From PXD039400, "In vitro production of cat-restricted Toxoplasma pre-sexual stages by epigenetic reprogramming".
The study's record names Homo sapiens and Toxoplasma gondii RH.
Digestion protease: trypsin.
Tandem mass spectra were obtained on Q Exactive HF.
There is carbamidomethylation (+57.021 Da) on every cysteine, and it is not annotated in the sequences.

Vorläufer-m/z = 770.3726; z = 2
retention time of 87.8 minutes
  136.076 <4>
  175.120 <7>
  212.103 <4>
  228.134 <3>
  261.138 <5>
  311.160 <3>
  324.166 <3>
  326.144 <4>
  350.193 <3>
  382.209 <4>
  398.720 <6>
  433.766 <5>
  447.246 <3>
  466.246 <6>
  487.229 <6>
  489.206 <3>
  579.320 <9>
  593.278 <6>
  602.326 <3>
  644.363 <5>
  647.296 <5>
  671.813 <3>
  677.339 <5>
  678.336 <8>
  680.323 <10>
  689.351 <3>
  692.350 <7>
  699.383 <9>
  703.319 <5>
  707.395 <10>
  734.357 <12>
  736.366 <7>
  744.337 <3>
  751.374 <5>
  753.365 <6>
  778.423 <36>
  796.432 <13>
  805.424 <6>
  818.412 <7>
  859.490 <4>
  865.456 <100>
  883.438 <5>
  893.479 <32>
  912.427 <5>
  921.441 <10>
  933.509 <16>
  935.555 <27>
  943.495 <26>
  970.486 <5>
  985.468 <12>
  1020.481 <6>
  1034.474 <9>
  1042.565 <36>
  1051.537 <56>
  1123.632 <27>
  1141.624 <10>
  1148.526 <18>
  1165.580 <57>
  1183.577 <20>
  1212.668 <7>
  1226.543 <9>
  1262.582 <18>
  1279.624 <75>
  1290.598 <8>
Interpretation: YPNNWSAQLYQR
Reliability: 0.99
Mods: none
Molecular formula: C70H98N20O20
Theoretical neutral mass: 1538.7266 Da
Precursor mass error: +2.6 ppm
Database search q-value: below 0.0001
From protein: Cullin family protein (BN1205_083170, B9QE00)
Position in protein: 114-125
Precursor neutral mass: 1538.731 Da
Order not fixed by the main ion series: Y1-P2, A7-L9, Y10-Q11
Marked peaks:
175.120 y1
466.246 y3
778.423 y6
865.456 y7
1051.537 y8
1165.580 y9
1279.624 y10
680.323 y11-NH3^2+
212.103 int(PN)
326.144 int(PNN)
136.076 Imm-Y